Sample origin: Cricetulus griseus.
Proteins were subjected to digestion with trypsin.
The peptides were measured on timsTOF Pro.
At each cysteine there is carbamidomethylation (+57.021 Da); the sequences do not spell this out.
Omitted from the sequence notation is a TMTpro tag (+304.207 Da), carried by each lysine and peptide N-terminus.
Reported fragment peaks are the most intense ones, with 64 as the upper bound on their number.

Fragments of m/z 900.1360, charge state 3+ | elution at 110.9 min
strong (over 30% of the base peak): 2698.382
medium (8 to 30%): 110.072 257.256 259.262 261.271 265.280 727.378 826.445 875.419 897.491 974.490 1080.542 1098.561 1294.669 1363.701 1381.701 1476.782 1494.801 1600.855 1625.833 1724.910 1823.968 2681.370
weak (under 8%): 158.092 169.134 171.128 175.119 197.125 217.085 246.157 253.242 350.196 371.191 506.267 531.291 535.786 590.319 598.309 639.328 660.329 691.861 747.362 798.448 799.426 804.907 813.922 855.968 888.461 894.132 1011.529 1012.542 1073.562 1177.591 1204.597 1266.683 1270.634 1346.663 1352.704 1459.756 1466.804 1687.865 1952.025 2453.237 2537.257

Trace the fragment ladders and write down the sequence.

From precursor m/z 900.1360 and charge 3+, the neutral mass comes to 2697.386 Da.

y ladder from the C-terminus, baseline water + proton = 19.018:
y1 175.119: +156.101 = R
y2 246.157: +71.038 = A
y(n) 531.291: +285.134 = a gap that could be E + R, or V + W
y(n) 660.329: +129.038 = E
y(n) 747.362: +87.033 = S
y(n) 875.419: +128.057 = Q
y(n) 974.490: +99.071 = V
y(n) 1073.562: +99.072 = V
y(n) 1204.597: +131.035 = M
y(n) 1687.865: +483.268 = a gap, left open
The gap from the last y ion to the whole peptide (MH+) is 1010.53, which corresponds to a gap, left open

From a start of one proton (1.007), the b ions read from the N-terminal end:
b(n) 590.319: +589.312 = a gap, left open
b(n) 727.378: +137.059 = H
b(n) 826.445: +99.067 = V
b(n) 897.491: +71.046 = A
b(n) 1011.529: +114.038 = N
b(n) 1098.561: +87.032 = S
b(n) 1294.669: +196.108 = a gap that could be P + V
b(n) 1381.701: +87.032 = S
b(n) 1494.801: +113.100 = L/I
b(n) 1625.833: +131.032 = M
b(n) 1724.910: +99.077 = V
b(n) 1823.968: +99.058 = V
b(n) 1952.025: +128.057 = Q
b(n) 2453.237: +501.212 = a gap, left open
From the end of the b ladder to the whole peptide (MH+, less water): 227.15 = a gap that could be A + R, or L/I + N, or Q + V

These steps get as far as [gap 589.312]HVANS[gap 196.108]SLMVVQSE[gap 285.134]AR, leaving the gaps open. Mass does not tell L from I, so L stands for either.

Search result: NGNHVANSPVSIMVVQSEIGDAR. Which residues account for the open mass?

Gap 589.312 -> [TMTpro]-NGN (589.314)
Gap 196.108 -> PV (196.121)
Gap 285.134 -> IGD (285.132)
Its calculated mass is 2697.383 Da, and the precursor gives 2697.386.

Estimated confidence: confident
Annotation:
- 2698.382: p
- 110.072: immonium H
- 1476.782: b12-H2O
- 1625.833: b13
- 1098.561: b8
- 1724.910: b14
- 1294.669: b10
- 1494.801: b12
- 974.490: y9
- 1363.701: b11-H2O
- 875.419: y8
- 727.378: b4
- 1080.542: b8-H2O
- 1381.701: b11
- 826.445: b5
- 1823.968: b15
- 897.491: b6
- 175.119: y1
- 1073.562: y10
- 1204.597: y11
- 590.319: b3
- 506.267: b7 2+
- 158.092: y1-NH3
- 1952.025: b16
- 747.362: y7
- 246.157: y2
- 1266.683: a10
- 1177.591: b9-H2O
- 598.309: b9 2+
- 804.907: b13-NH3 2+
- 639.328: b10-NH3 2+
- 894.132: p-H2O 3+
- 660.329: y6
- 2453.237: b21
- 531.291: y5
- 1466.804: a12
- 371.191: int. SPVS
- 1687.865: y16
- 798.448: a5
- 1011.529: b7